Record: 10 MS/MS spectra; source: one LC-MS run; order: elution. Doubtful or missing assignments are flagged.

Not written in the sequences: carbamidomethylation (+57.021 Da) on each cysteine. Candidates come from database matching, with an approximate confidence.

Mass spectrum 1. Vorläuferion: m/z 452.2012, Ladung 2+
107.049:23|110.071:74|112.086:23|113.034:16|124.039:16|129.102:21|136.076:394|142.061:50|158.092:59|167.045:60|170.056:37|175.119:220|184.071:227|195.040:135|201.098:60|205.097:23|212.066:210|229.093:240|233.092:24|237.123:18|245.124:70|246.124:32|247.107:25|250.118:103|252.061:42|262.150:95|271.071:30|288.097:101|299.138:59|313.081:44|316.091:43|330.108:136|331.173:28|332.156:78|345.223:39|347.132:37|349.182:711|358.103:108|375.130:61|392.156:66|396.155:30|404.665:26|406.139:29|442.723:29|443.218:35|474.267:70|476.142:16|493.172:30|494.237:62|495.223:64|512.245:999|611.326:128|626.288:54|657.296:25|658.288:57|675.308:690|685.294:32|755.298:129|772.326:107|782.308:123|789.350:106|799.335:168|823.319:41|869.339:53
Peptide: NNYYSSR
Certainty: 99%
Formula: C38H54N12O14
Precursor neutral mass: 902.388 Da
Fragment assignments: imm R-NH3 112.086, imm Y 136.076, y1-NH3 158.092, y1 175.119, a2 201.098, b2-NH3 212.066, b2 229.093, y2-NH3 245.124, y2 262.150, y3-H2O 331.173, y3-NH3 332.156, y3 349.182, b3-NH3 375.130, b3 392.156, y4-H2O 494.237, y4-NH3 495.223, y4 512.245, y5-H2O 657.296, y5-NH3 658.288, y5 675.308, y6-NH3 772.326, y6 789.350

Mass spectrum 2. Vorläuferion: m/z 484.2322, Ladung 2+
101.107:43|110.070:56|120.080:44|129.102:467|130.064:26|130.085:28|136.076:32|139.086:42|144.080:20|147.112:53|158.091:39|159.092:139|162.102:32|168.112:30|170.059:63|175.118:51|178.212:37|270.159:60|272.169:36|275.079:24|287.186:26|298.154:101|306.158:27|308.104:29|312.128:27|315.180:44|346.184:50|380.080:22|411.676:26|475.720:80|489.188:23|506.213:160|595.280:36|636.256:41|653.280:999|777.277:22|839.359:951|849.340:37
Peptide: KWFCNGR
Certainty: 99%
Formula: C43H62N14O10S
Precursor neutral mass: 966.450 Da
Fragment assignments: a1 101.107, imm F 120.080, y1-NH3 158.091, imm W 159.092, y1 175.118, internal CN 275.079, a2 287.186, b2-NH3 298.154, internal FC 308.104, b2 315.180, y3 346.184, parent-NH3++ 475.720, y4-NH3 489.188, y4 506.213, y5-NH3 636.256, y5 653.280, y6 839.359

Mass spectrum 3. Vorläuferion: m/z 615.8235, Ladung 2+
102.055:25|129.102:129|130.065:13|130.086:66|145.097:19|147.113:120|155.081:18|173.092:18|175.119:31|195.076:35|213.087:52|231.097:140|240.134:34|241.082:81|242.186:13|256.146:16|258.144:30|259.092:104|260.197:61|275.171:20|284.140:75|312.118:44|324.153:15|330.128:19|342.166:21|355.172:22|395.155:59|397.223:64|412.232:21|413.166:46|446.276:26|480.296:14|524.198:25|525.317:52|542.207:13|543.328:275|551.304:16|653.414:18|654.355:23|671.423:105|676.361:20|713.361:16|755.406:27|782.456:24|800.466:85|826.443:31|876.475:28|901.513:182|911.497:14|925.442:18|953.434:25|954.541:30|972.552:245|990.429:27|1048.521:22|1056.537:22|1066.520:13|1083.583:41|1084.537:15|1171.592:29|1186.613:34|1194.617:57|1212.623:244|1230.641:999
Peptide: EEATEKPWLK
Certainty: 99%
Formula: C56H87N13O18
Precursor neutral mass: 1229.632 Da
Fragment assignments: a1 102.055, y1-H2O 129.102, y1-NH3 130.086, internal AT-CO 145.097, y1 147.113, internal AT-H2O 155.081, internal AT 173.092, a2 231.097, internal EK-H2O 240.134, b2-H2O 241.082, y2-H2O 242.186, internal PW-CO 256.146, internal EK 258.144, b2 259.092, y2 260.197, internal PW 284.140, b3-H2O 312.118, b3 330.128, internal PWL 397.223, internal KPW 412.232, b4-H2O 413.166, y3 446.276, y4-H2O 525.317, b5-H2O 542.207, y4 543.328, y9++ 551.304, y5 671.423, y6-H2O 782.456, y6 800.466, y7 901.513, b8-H2O 953.434, y8-H2O 954.541, y8 972.552, a9 1056.537, b9-H2O 1066.520, y9-H2O 1083.583, b9 1084.537, parent 1230.641

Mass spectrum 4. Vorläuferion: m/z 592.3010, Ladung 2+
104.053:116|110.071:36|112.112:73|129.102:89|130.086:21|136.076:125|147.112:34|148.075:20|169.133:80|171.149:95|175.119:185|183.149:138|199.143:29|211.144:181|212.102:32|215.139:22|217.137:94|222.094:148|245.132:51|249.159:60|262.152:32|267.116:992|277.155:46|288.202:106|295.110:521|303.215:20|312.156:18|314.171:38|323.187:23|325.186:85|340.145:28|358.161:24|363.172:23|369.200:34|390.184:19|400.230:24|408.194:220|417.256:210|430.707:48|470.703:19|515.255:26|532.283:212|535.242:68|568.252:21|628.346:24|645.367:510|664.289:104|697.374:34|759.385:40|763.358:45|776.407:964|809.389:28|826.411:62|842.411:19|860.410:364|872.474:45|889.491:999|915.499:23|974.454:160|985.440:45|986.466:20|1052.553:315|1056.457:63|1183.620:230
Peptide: MYLMLDNKR
Certainty: 99%
Formula: C51H86N14O14S2
Precursor neutral mass: 1182.587 Da
Fragment assignments: imm M 104.053, imm Y 136.076, y1 175.119, internal LM-CO 217.137, internal LM 245.132, internal YL-CO 249.159, a2 267.116, internal YL 277.155, b2 295.110, y2 303.215, y5++ 323.187, b3-H2O 390.184, y3-NH3 400.230, b3 408.194, y3 417.256, y4-NH3 515.255, y4 532.283, y5-NH3 628.346, y5 645.367, y6-NH3 759.385, y6 776.407, y7 889.491, y8 1052.553

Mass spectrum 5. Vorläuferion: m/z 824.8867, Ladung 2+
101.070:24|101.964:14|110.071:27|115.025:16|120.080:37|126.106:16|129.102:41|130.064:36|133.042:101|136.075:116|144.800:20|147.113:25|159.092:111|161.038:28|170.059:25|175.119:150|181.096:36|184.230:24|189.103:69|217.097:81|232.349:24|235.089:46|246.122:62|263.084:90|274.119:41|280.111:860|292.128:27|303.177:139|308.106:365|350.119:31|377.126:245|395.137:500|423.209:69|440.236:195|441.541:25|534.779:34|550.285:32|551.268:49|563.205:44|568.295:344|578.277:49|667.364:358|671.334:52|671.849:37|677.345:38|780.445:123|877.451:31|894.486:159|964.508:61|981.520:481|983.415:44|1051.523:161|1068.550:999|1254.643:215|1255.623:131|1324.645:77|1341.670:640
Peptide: CFSWSSNLVQHQR
Certainty: 99%
Formula: C71H105N23O21S
Precursor neutral mass: 1647.759 Da
Fragment assignments: imm Q 101.070, imm H 110.071, imm F 120.080, a1 133.042, imm W 159.092, y1 175.119, internal SW-CO 246.122, internal SW 274.119, a2 280.111, y2 303.177, b2 308.106, b3-H2O 377.126, b3 395.137, y3-NH3 423.209, y3 440.236, y9++ 534.779, y4-H2O 550.285, y4-NH3 551.268, b4-H2O 563.205, y4 568.295, y5 667.364, y11++ 671.334, y6 780.445, y7 894.486, y8 981.520, y9-NH3 1051.523, y9 1068.550, y11-NH3 1324.645, y11 1341.670

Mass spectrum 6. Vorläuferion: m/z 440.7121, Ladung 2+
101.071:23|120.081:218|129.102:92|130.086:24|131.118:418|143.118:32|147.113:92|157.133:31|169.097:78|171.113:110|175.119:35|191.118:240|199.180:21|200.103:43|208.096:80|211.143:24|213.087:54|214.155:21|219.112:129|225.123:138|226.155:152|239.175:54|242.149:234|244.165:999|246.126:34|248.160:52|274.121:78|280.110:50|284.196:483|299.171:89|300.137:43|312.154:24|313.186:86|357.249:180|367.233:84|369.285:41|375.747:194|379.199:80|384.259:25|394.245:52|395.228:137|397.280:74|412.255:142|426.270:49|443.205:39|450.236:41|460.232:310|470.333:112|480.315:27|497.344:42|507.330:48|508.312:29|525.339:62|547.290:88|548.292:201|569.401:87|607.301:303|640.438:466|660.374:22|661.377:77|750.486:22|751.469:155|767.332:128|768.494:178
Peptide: LCFPMGR
Certainty: 90%
Formula: C38H61N11O9S2
Precursor neutral mass: 879.410 Da
Fragment assignments: imm F 120.081, y1 175.119, a2 246.126, b2 274.121, y4-NH3 443.205, y4 460.232, y5 607.301, y6 767.332

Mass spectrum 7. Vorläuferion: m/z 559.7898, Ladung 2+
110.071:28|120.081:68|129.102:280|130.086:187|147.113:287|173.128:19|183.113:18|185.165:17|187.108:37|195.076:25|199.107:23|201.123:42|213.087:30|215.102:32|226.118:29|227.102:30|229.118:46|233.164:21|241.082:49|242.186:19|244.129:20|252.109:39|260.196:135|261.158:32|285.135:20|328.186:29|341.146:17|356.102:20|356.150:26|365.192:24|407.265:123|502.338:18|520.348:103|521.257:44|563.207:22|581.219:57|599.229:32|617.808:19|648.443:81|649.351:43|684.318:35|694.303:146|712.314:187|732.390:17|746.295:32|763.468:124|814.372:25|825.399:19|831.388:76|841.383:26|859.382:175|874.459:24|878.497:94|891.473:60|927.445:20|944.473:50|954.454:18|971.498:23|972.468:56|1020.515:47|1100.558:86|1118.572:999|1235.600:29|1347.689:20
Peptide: [-17.0265]-QEDDKLFLK
Certainty: 99%
Formula: C51H79N11O17
Precursor neutral mass: 1117.565 Da
Fragment assignments: imm F 120.081, y1-H2O 129.102, y1-NH3 130.086, y1 147.113, a2 213.087, internal LF-CO 233.164, b2 241.082, y2-H2O 242.186, internal DK 244.129, y2 260.196, internal LF 261.158, y3 407.265, y4-H2O 502.338, y4 520.348, b5-H2O 581.219, b5 599.229, y5 648.443, a6 684.318, b6-H2O 694.303, b6 712.314, y6 763.468, a7 831.388, b7 859.382, y7 878.497, a8 944.473, b8-H2O 954.454, b8 972.468, parent 1118.572
Looks chimeric with: IDVLDPEELKSESAK/3 at m/z 558.29, with b2 229.118, b3 328.186, y5 521.257, y6 649.351, y8 891.473, y9 1020.515

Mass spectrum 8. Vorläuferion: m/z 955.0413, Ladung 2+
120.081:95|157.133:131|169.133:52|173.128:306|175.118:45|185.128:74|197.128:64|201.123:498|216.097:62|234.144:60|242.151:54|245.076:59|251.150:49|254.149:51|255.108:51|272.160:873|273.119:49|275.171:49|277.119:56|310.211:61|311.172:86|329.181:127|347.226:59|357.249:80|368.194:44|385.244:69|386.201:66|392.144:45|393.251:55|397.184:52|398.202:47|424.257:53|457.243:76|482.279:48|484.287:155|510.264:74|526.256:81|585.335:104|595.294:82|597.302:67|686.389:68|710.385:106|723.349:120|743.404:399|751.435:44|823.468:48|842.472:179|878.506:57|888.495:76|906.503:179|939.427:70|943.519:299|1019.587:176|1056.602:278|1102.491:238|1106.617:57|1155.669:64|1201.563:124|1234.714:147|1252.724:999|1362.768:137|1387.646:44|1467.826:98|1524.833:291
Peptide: SIAIGSQPVLTVGTTHISK
Certainty: 99%
Formula: C84H145N23O27
Precursor neutral mass: 1908.068 Da
Fragment assignments: internal IA-CO 157.133, internal PV-CO 169.133, a2 173.128, internal IA 185.128, internal PV 197.128, b2 201.123, internal SQ 216.097, y2 234.144, internal AIG 242.151, internal HI 251.150, b3-H2O 254.149, internal GSQ-H2O 255.108, b3 272.160, internal GSQ 273.119, internal PVL 310.211, internal AIGS 329.181, y3 347.226, a4 357.249, b4 385.244, internal IGSQ 386.201, internal GTTH 397.184, b5-H2O 424.257, y4 484.287, y5 585.335, y7 743.404, y8 842.472, y9 943.519, y10 1056.602, y11 1155.669, y12-H2O 1234.714, y12 1252.724, y13-H2O 1362.768, y14 1467.826, y15 1524.833

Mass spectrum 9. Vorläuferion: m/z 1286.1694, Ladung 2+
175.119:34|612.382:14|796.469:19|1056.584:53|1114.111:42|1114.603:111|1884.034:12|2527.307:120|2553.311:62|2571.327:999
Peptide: TGADTTAAGPLFQQRPYPSPGAVLR
Certainty: 60%
Precursor neutral mass: 2570.324 Da
Fragment assignments: y1 175.119, y6 612.382, y8 796.469, y10 1056.584, y21++ 1114.111, parent 2571.327

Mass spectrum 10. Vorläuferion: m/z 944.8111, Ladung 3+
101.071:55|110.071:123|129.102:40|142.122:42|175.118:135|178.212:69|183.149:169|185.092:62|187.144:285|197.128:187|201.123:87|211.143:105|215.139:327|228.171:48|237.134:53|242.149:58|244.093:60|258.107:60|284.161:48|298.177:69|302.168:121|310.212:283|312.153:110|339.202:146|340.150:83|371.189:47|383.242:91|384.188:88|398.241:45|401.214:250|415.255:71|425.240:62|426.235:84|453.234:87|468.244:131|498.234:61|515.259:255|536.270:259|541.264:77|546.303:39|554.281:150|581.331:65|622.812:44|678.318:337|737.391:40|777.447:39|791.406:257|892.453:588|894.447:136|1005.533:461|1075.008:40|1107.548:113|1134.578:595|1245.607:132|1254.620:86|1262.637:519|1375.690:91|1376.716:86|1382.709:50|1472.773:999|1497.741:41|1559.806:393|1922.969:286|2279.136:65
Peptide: [-17.0265]-QDIITLQDPTNLDKFNVSNFYHVK
Certainty: 90%
Formula: C129H194N32O40
Precursor neutral mass: 2831.411 Da
Fragment assignments: imm Q 101.071, imm H 110.071, y1-H2O 129.102, y2-H2O 228.171, a3 312.153, b3 340.150, y3 383.242, a4 425.240, internal PTNL 426.235, b4 453.234, b5-H2O 536.270, internal PTNLD 541.264, y4 546.303, b5 554.281, y7 894.447, y18-NH3++ 1075.008, y9 1107.548, y10 1254.620, y11 1382.709, y12 1497.741, y16 1922.969, y19 2279.136

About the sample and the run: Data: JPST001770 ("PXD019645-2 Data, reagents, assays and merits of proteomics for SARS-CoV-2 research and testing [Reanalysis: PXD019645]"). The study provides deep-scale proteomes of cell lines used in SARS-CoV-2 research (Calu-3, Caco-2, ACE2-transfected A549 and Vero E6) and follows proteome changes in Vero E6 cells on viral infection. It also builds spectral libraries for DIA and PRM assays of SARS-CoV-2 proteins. Proteins were digested with trypsin. Instrument used: Orbitrap Fusion Lumos.